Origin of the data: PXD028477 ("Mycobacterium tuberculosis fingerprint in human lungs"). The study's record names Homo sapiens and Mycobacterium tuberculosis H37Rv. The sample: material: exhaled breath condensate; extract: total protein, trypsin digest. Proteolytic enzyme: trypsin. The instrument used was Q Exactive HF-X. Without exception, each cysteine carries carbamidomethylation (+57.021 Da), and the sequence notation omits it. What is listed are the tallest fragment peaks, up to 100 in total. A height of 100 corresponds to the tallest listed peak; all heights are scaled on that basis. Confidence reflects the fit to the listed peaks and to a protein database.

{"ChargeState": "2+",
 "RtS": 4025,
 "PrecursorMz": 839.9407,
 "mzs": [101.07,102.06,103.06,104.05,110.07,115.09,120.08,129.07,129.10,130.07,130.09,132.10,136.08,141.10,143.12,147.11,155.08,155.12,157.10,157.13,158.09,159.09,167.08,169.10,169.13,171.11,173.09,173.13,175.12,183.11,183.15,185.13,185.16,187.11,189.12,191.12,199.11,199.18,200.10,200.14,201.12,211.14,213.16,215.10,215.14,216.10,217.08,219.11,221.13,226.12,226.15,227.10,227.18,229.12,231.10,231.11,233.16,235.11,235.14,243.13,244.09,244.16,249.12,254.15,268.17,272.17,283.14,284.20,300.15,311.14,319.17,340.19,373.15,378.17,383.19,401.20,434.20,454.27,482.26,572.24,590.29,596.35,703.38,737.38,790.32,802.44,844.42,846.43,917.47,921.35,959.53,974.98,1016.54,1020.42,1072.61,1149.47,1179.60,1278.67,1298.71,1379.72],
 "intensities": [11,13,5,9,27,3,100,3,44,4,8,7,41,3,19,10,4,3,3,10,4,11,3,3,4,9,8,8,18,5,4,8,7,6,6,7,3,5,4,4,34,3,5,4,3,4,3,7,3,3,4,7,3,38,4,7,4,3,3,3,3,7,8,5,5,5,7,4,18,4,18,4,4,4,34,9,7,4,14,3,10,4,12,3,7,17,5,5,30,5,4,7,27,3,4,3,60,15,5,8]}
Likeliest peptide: DLATVYVDVLK(fo)DSGR - fairly confident
Modifications: formylation on K11; Formula: C73H119N19O26; Monoisotopic mass: 1677.8574 Da; Error: +5.6 ppm; Explained intensity: 47%; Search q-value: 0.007; Protein match: Apolipoprotein A-I (APOA1, P02647); Taxon: Homo sapiens; Neutral mass: 1677.867 Da; Residues the ladder does not order: D1-L2, S13-G14
Labelled peaks: [(1179.60, "y10"), (136.08, "Y immonium"), (229.12, "b2"), (201.12, "a2"), (383.19, "b4-H2O"), (917.47, "y8"), (1016.54, "y9"), (300.15, "b3"), (319.17, "y3"), (175.12, "y1"), (802.44, "y7"), (1278.67, "y11"), (482.26, "b5-H2O"), (703.38, "y6"), (157.13, "int. LA-CO"), (590.29, "y5"), (401.20, "b4"), (185.13, "int. LA"), (1379.72, "y12"), (173.09, "int. AT"), (434.20, "y4"), (185.16, "int. VL-CO"), (187.11, "int. VD-CO"), (213.16, "int. VL"), (378.17, "int. YVD"), (155.08, "int. AT-H2O"), (158.09, "y1-NH3"), (215.10, "int. VD")]